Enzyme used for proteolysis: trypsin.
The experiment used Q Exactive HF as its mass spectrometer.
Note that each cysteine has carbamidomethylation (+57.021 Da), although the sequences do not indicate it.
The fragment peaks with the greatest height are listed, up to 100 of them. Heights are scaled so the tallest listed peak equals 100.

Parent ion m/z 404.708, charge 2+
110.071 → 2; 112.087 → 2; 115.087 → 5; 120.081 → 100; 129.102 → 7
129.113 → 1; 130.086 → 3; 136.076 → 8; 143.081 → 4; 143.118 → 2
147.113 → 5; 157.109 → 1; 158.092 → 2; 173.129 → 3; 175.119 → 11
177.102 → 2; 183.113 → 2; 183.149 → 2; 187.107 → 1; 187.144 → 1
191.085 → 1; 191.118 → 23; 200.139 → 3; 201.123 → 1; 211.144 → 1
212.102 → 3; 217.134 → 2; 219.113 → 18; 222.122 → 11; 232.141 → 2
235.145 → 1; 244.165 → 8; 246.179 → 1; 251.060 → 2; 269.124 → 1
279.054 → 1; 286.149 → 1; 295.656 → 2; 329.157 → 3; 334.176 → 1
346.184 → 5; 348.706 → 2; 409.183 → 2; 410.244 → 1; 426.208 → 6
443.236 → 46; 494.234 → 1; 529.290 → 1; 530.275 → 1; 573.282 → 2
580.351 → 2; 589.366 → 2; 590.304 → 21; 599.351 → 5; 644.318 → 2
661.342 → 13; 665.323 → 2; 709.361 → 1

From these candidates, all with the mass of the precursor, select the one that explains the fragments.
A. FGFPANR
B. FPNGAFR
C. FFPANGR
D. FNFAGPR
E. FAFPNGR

E, sequence FAFPNGR. The number of matched b and y ions is 2 for A, 2 for B, 4 for C, 3 for D and 9 for E.

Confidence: firm, 99%
Ions assigned: 112.087 -> imm R-NH3, 120.081 -> imm F, 129.113 -> imm R, 157.109 -> y1-H2O, 158.092 -> y1-NH3, 175.119 -> y1, 191.118 -> a2, 212.102 -> int. PN, 219.113 -> b2, 222.122 -> y4²⁺, 232.141 -> y2, 269.124 -> int. PNG, 295.656 -> y5²⁺, 329.157 -> y3-NH3, 346.184 -> y3, 426.208 -> y4-NH3, 443.236 -> y4, 573.282 -> y5-NH3, 590.304 -> y5, 644.318 -> y6-NH3, 661.342 -> y6